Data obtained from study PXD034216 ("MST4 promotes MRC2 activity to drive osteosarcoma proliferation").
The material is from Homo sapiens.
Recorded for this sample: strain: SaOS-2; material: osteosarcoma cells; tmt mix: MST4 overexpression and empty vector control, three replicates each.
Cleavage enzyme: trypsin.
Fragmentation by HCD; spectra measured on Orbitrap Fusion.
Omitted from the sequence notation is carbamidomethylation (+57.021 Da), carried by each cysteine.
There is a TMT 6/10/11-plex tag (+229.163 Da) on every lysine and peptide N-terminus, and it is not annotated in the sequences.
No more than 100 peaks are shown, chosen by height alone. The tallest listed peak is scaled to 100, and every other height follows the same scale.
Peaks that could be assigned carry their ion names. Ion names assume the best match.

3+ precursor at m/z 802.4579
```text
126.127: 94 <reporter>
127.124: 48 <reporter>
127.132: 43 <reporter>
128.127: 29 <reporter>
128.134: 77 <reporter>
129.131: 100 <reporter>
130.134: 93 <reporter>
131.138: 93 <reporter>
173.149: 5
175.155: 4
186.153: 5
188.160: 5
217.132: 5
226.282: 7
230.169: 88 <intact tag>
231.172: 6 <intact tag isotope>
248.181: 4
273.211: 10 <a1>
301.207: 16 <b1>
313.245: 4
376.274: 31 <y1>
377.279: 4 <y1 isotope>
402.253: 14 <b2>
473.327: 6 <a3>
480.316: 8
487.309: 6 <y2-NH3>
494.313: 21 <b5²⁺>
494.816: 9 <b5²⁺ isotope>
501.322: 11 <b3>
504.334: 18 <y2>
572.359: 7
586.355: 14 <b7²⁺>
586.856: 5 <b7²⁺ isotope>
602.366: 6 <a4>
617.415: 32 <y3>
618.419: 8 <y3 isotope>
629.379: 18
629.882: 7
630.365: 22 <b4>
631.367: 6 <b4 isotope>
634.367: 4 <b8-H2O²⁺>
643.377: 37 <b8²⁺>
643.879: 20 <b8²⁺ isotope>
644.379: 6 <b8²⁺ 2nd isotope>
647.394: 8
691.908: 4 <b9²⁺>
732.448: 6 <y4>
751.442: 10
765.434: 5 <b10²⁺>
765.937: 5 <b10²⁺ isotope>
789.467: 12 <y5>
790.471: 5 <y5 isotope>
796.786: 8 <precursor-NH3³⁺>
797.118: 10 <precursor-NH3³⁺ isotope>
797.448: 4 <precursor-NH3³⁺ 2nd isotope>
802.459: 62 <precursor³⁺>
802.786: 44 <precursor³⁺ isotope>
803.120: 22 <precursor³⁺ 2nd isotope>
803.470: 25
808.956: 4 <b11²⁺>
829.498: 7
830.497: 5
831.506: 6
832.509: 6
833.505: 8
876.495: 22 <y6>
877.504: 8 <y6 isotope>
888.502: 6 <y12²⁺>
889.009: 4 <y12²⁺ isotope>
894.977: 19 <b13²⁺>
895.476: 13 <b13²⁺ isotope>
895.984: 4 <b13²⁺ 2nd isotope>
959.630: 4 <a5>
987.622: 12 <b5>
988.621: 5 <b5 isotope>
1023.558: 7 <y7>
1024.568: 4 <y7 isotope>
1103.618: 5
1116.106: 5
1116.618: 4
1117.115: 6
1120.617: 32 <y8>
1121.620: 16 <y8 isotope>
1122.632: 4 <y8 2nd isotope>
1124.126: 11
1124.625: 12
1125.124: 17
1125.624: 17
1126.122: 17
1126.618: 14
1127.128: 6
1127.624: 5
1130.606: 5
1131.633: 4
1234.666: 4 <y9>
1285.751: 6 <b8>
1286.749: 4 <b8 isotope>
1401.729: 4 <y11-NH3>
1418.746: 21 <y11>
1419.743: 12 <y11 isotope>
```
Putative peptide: ATVEKPSNPFSGDLQK
Conf.: confident
Also possible: none
Mods: only the fixed ones | Elemental formula: C99[13C]12H180N23[15N]3O32 | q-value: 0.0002 | Taxon: Homo sapiens | Precursor neutral mass: 2404.352 Da